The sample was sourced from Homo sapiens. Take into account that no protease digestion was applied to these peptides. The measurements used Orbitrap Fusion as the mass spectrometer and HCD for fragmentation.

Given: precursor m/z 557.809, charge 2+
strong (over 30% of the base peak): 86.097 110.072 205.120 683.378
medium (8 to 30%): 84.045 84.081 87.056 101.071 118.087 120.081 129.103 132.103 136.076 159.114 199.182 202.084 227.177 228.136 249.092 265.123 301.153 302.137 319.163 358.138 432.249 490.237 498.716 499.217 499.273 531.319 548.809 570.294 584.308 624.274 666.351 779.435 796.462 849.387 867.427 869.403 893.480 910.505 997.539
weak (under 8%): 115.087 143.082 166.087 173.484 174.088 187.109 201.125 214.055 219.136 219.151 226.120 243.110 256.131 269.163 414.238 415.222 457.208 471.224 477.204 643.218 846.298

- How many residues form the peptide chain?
  Length: 10 residues.

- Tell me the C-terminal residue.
  Valine [V].

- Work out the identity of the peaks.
  84.05 → immonium Q-17
86.10 → immonium L/I
87.06 → immonium N
101.07 → immonium Q
118.09 → y1
174.09 → int. NS-28
187.11 → y2-18
199.18 → a2
202.08 → int. NS
205.12 → y2
227.18 → b2
228.14 → int. QV
243.11 → int. NQ
301.15 → y3-18
302.14 → y3-17
319.16 → y3
358.14 → int. DNQ
414.24 → y4-18
415.22 → y4-17
432.25 → y4
457.21 → int. DNQV
471.22 → int. LDNQ
531.32 → y5
548.81 → prec-18^2
584.31 → b5
666.35 → b6-17
683.38 → b6
779.44 → b7-17
796.46 → b7
893.48 → b8-17
910.51 → b8
997.54 → b9

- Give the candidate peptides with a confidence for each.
  LLDNQVINSV, 0.99

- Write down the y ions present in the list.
  y1, y2, y3, y4 and y5.

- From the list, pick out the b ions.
  b2, b5, b6, b7, b8 and b9.